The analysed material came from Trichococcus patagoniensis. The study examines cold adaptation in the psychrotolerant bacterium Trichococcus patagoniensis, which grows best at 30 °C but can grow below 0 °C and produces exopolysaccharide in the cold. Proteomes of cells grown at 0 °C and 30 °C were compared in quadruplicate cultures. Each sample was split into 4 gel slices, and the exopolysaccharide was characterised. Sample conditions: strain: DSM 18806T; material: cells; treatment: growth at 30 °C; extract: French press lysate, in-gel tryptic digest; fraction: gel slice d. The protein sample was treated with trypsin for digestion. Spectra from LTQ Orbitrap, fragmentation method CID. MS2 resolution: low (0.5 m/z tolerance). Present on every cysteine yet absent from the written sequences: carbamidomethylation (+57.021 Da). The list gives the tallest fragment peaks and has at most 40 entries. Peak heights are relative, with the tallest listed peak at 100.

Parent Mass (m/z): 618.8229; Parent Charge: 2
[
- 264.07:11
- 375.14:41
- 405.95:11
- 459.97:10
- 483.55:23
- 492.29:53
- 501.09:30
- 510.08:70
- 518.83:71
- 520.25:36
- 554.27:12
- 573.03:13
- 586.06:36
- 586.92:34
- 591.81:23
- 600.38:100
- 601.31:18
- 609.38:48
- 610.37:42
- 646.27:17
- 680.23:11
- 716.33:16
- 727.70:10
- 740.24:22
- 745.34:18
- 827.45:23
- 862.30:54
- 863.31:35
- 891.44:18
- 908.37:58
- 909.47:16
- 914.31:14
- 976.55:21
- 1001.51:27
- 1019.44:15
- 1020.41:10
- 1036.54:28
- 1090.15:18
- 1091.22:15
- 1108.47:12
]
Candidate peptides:
* SIQYVRDNNK 0.99
Chemical formula: C52H85N17O18
Share of listed intensity explained: 44%
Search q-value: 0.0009
From protein: Pyruvate carboxylase (C8U37_10548, A0A2T5IMW3)
Position in protein: 655-664
Fragment annotation: 375.14 y3, 492.29 b4, 518.83 y8^2, 609.38 prec-H2O^2, 646.27 y5, 745.34 y6, 862.30 b7, 863.31 b7 M+1, 891.44 y7-NH3, 908.37 y7, 909.47 y7 M+1, 976.55 b8, 1019.44 y8-NH3, 1020.41 y8-NH3 M+1, 1036.54 y8